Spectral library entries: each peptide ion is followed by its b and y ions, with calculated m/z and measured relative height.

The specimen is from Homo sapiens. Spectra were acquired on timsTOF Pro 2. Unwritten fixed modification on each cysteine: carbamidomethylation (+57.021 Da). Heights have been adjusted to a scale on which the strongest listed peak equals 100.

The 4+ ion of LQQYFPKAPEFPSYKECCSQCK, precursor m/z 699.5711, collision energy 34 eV
[1058.469,100%] <y17++>
[861.850,95%] <y13++>
[842.295,74%] <y6>
[797.328,66%] <y12++>
[682.265,58%] <y5>
[723.794,58%] <y11++>
[370.208,47%] <b3>
[522.234,41%] <y4>
[945.895,41%] <y15++>
[905.488,39%] <b7>
[971.338,37%] <y7>
[242.150,29%] <b2>
[976.525,28%] <b8>
[1099.433,25%] <y8>
[910.376,13%] <y14++>

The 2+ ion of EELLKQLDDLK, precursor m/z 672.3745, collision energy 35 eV
[859.488,100%] <y7>
[972.572,65%] <y8>
[260.197,60%] <y2>
[1084.552,57%] <b9>
[485.261,45%] <b4>
[731.393,42%] <y6>
[372.177,41%] <b3>
[259.092,36%] <b2>
[1197.636,35%] <b10>
[741.414,34%] <b6>
[375.224,27%] <y3>
[490.251,24%] <y4>
[613.356,24%] <b5>
[969.525,23%] <b8>
[603.335,16%] <y5>
[854.498,16%] <b7>
[1085.656,13%] <y9>

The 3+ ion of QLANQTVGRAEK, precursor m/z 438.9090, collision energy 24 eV
[537.289,100%] <y10++>
[427.230,63%] <b4>
[501.770,58%] <y9++>
[347.193,57%] <y3>
[555.289,51%] <b5>
[560.315,47%] <y5>
[760.431,45%] <y7>
[659.383,39%] <y6>
[380.719,20%] <y7++>

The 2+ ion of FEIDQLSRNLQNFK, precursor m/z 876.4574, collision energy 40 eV
[649.367,100%] <y5>
[408.224,92%] <y3>
[390.202,78%] <b3>
[633.288,68%] <b5>
[536.283,53%] <y4>
[1458.734,50%] <b12>
[294.181,45%] <y2>
[1216.632,41%] <b10>
[1344.691,36%] <b11>
[1103.548,23%] <b9>
[1605.802,17%] <b13>

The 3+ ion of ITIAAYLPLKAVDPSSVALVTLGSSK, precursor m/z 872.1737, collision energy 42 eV
[685.408,100%] <b13++>
[399.260,98%] <b4>
[691.398,96%] <y7>
[378.198,90%] <y4>
[875.520,77%] <y9>
[487.798,72%] <y10++>
[1144.149,69%] <y23++>
[402.745,69%] <y8++>
[680.870,68%] <y14++>
[1108.630,68%] <y22++>
[328.223,67%] <b3>
[991.580,63%] <y20++>
[746.445,62%] <b7>
[777.451,57%] <b15++>
[623.356,55%] <y13++>
[592.330,55%] <y6>
[578.360,52%] <b11++>
[804.483,51%] <y8>
[935.038,49%] <y19++>
[1200.691,44%] <y24++>
[1061.620,39%] <y11>
[1073.112,39%] <y21++>
[470.297,39%] <b5>
[491.282,39%] <y5>
[633.361,38%] <b6>
[906.019,37%] <b18++>
[829.970,31%] <y17++>
[1369.809,29%] <b13>
[1254.782,29%] <b12>
[234.145,28%] <y2>
[956.582,26%] <b9>
[1459.800,26%] <y15>
[1148.652,25%] <y12>
[974.588,23%] <y10>
[1155.714,23%] <b11>
[321.177,21%] <y3>
[1062.619,20%] <b21++>
[1360.732,18%] <y14>
[1245.705,16%] <y13>
[962.561,11%] <b19++>

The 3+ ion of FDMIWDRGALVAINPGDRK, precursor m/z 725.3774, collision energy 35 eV
[572.315,100%] <y5>
[686.358,75%] <y6>
[652.826,62%] <b11++>
[741.413,58%] <y14++>
[485.277,51%] <y9++>
[870.479,51%] <y8>
[1014.028,50%] <y18++>
[1014.510,44%] <b18++>
[303.214,42%] <y2>
[546.750,42%] <b9++>
[683.899,41%] <y13++>
[799.442,41%] <y7>
[286.661,39%] <y5++>
[956.515,39%] <y17++>
[603.292,37%] <b10++>
[890.995,36%] <y16++>
[834.452,35%] <y15++>
[1304.646,34%] <b11>
[808.333,32%] <b6>
[688.345,31%] <b12++>
[263.103,30%] <b2>
[343.683,27%] <y6++>
[1092.493,26%] <b9>
[693.307,26%] <b5>
[969.548,19%] <y9>
[1205.577,18%] <b10>
[507.227,18%] <b4>
[435.743,16%] <y8++>
[394.143,15%] <b3>
[1082.632,15%] <y10>
[1375.683,14%] <b12>
[1602.810,13%] <b14>
[475.262,3%] <y4>

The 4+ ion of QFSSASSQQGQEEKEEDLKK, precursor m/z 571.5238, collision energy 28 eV
[521.235,100%] <b5>
[666.836,96%] <y11++>
[730.865,61%] <y12++>
[632.361,48%] <y5>
[450.198,42%] <b4>
[794.894,41%] <y13++>
[881.926,36%] <y15++>
[823.358,33%] <b8>
[503.319,29%] <y4>
[574.296,28%] <y9++>
[917.445,28%] <y16++>
[388.292,26%] <y3>
[838.410,24%] <y14++>
[889.499,24%] <y7>
[761.404,21%] <y6>
[1147.584,21%] <y9>
[608.267,18%] <b6>
[695.299,16%] <b7>
[1018.542,15%] <y8>
[1332.664,12%] <y11>

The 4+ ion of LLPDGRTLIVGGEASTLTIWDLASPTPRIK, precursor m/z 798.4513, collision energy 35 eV
[377.216,100%] <b7++>
[900.007,98%] <y16++>
[711.451,90%] <y6>
[227.175,88%] <b2>
[805.967,85%] <y14++>
[1057.068,85%] <y20++>
[1097.631,84%] <y10>
[356.229,83%] <y6++>
[753.425,78%] <b7>
[1000.047,77%] <y18++>
[652.378,77%] <b6>
[642.359,75%] <y11++>
[798.483,71%] <y7>
[856.491,67%] <y15++>
[1497.842,66%] <y13>
[1028.557,63%] <y19++>
[539.835,62%] <b10++>
[982.604,60%] <y9>
[1106.602,57%] <y21++>
[399.745,53%] <y7++>
[869.520,52%] <y8>
[935.525,51%] <y17++>
[866.509,50%] <b8>
[847.478,49%] <b17++>
[979.594,49%] <b9>
[1078.662,49%] <b10>
[1396.795,34%] <y12>
[1283.711,12%] <y11>
[749.425,7%] <y13++>

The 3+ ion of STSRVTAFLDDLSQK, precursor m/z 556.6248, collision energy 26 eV
[850.442,100%] <b8>
[705.341,92%] <y6>
[703.373,57%] <b7>
[740.394,57%] <y13++>
[632.336,53%] <b6>
[482.267,51%] <b9++>
[352.190,51%] <b7++>
[316.672,48%] <b6++>
[409.716,48%] <y7++>
[818.425,45%] <y7>
[483.251,44%] <y8++>
[590.314,39%] <y5>
[963.526,38%] <b9>
[696.878,37%] <y12++>
[425.725,34%] <b8++>
[597.293,32%] <b11++>
[353.174,28%] <y6++>
[362.203,28%] <y3>
[653.836,26%] <b12++>
[539.780,26%] <b10++>
[475.287,25%] <y4>
[432.220,25%] <b4>
[965.494,22%] <y8>
[531.289,21%] <b5>
[1036.531,19%] <y9>
[1078.553,18%] <b10>
[1193.580,18%] <b11>
[569.293,15%] <y10++>

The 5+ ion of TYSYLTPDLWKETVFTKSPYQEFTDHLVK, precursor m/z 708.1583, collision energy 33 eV
[558.788,100%] <y9++>
[494.759,94%] <y8++>
[640.320,83%] <y10++>
[920.467,79%] <y15++>
[846.933,78%] <y14++>
[688.846,76%] <y11++>
[611.351,69%] <y5>
[356.703,68%] <y6++>
[1242.134,68%] <y20++>
[1339.655,61%] <b22++>
[359.265,59%] <y3>
[732.362,58%] <y12++>
[1463.717,58%] <y12>
[859.467,56%] <y7>
[849.425,54%] <b14++>
[265.118,53%] <b2>
[1085.047,52%] <y18++>
[628.298,51%] <b5>
[352.150,49%] <b3>
[988.510,49%] <y8>
[246.181,44%] <y2>
[796.409,44%] <y13++>
[729.345,43%] <b6>
[1463.713,42%] <b24++>
[1149.094,41%] <y19++>
[1240.589,41%] <b10>
[1298.676,41%] <y21++>
[515.214,40%] <b4>
[712.399,34%] <y6>
[496.324,33%] <y4>
[970.002,31%] <y16++>
[1116.568,30%] <y9>
[826.398,27%] <b7>
[1020.525,26%] <y17++>
[1376.684,26%] <y11>
[749.367,20%] <b12++>
[973.483,20%] <b16++>
[1279.632,5%] <y10>

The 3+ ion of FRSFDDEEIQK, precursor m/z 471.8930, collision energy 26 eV
[327.156,100%] <b5++>
[1139.500,90%] <b9>
[384.669,85%] <b6++>
[388.255,81%] <y3>
[768.331,76%] <b6>
[1026.416,73%] <b8>
[653.304,72%] <b5>
[633.802,70%] <y10++>
[538.277,66%] <b4>
[646.341,61%] <y5>
[275.171,57%] <y2>
[391.209,50%] <b3>
[761.368,44%] <y6>
[897.374,44%] <b7>
[876.395,33%] <y7>
[634.283,7%] <b10++>

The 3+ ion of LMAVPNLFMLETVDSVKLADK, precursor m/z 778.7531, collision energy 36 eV
[960.511,100%] <y17++>
[724.887,74%] <y13++>
[886.486,69%] <b8>
[574.356,68%] <y5>
[1045.564,65%] <y19++>
[911.985,55%] <y16++>
[245.132,53%] <b2>
[798.421,51%] <y14++>
[1010.045,43%] <y18++>
[875.483,42%] <y8>
[760.456,39%] <y7>
[1094.573,38%] <b20++>
[974.552,27%] <y9>
[1130.610,23%] <b10>
[1595.835,22%] <y14>
[1204.642,21%] <y11>
[1075.599,20%] <y10>
[316.169,6%] <b3>

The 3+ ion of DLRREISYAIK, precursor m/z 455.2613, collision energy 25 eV
[435.743,100%] <b7++>
[609.336,94%] <b10++>
[581.329,89%] <y5>
[552.793,71%] <b9++>
[1033.542,46%] <b8>